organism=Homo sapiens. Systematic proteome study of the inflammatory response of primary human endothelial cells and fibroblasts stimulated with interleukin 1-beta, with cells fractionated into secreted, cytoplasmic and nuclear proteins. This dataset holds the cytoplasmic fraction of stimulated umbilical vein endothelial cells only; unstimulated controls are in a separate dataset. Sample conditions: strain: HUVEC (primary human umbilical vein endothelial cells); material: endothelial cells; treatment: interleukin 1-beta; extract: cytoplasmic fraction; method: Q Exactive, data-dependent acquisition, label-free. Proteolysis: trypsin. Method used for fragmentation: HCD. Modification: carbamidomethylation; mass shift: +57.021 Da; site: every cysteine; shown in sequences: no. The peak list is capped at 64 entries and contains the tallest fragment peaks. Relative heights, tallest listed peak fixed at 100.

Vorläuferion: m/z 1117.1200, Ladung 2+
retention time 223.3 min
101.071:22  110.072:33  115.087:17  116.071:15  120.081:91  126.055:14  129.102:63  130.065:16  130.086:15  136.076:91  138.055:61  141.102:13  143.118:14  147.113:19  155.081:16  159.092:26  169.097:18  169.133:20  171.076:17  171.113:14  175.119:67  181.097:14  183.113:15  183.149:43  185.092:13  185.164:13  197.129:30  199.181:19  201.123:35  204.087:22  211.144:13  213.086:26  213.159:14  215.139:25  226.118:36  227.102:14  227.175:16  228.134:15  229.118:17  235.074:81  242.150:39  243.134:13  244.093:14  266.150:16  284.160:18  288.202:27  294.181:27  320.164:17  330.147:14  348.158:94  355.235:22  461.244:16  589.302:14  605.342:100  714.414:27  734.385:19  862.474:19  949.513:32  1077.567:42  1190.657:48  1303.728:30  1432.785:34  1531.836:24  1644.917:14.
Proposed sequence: M(ox)SLLQLVEILQSKEPAYVR - 0.99
Mods: oxidation on M1
Elemental formula: C100H169N25O30S
Monoisotopic mass: 2232.2188 Da
Explained intensity: 59%
From protein: Unconventional myosin-Ic (MYO1C, O00159)
Protein positions: 606-624
Taxon: Homo sapiens
Peak assignments:
101.071:22 [imm Q]  110.072:33 [unknown]  115.087:17 [unknown]  116.071:15 [unknown]  120.081:91 [unknown]  126.055:14 [unknown]  129.102:63 [unknown]  130.065:16 [unknown]  130.086:15 [unknown]  136.076:91 [imm Y]  138.055:61 [unknown]  141.102:13 [int. PA-CO]  143.118:14 [unknown]  147.113:19 [unknown]  155.081:16 [unknown]  159.092:26 [unknown]  169.097:18 [int. PA]  169.133:20 [unknown]  171.076:17 [b2-CH4SO]  171.113:14 [unknown]  175.119:67 [y1]  181.097:14 [unknown]  183.113:15 [int. SL-H2O]  183.149:43 [unknown]  185.092:13 [unknown]  185.164:13 [int. LV-CO]  197.129:30 [unknown]  199.181:19 [int. LL-CO]  201.123:35 [int. SL]  204.087:22 [unknown]  211.144:13 [unknown]  213.086:26 [unknown]  213.159:14 [int. LV]  215.139:25 [int. EI-CO]  226.118:36 [unknown]  227.102:14 [int. EP]  227.175:16 [int. LL]  228.134:15 [unknown]  229.118:17 [int. VE]  235.074:81 [b2]  242.150:39 [int. LQ]  243.134:13 [int. EI]  244.093:14 [unknown]  266.150:16 [unknown]  284.160:18 [b3-CH4SO]  288.202:27 [unknown]  294.181:27 [unknown]  320.164:17 [a3]  330.147:14 [b3-H2O]  348.158:94 [b3]  355.235:22 [int. LLQ]  461.244:16 [b4]  589.302:14 [b5]  605.342:100 [y5]  714.414:27 [unknown]  734.385:19 [y6]  862.474:19 [y7]  949.513:32 [y8]  1077.567:42 [y9]  1190.657:48 [y10]  1303.728:30 [y11]  1432.785:34 [y12]  1531.836:24 [y13]  1644.917:14 [y14].